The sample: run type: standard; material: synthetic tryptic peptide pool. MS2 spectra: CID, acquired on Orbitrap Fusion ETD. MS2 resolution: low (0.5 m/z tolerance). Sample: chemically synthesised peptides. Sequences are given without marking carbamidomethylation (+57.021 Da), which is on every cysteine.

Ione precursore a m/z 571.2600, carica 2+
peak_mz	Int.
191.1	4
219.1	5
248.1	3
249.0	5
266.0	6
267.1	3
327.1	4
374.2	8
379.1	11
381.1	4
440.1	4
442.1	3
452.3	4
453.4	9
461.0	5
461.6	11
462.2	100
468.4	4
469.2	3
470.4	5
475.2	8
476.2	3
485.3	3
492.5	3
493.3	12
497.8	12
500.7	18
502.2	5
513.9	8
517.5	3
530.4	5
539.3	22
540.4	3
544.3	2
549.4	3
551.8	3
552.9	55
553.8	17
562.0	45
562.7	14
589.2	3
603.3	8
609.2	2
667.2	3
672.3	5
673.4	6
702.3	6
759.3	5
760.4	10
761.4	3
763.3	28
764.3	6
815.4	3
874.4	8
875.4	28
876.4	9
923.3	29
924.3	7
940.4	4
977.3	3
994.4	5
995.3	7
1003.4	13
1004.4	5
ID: FACCQTGGLK
Conf.: confident
Mods: only the fixed ones; Elemental formula: C47H76N14O15S2; Error: -0.1 ppm; Matched intensity: 50%; Bond coverage: 7 of 9; Order not shown by the fragments: G7-L9
Assigned peaks: 191.1 is a2; 219.1 is b2; 374.2 is y4; 379.1 is b3; 453.4 is y8-H2O²⁺; 462.2 is y8²⁺; 475.2 is y5; 476.2 is y5 M+1; 497.8 is y9²⁺; 539.3 is b4; 540.4 is b4 M+1; 562.0 is parent-H2O²⁺; 603.3 is y6; 667.2 is b5; 763.3 is y7; 764.3 is y7 M+1; 923.3 is y8; 924.3 is y8 M+1; 994.4 is y9; 995.3 is b9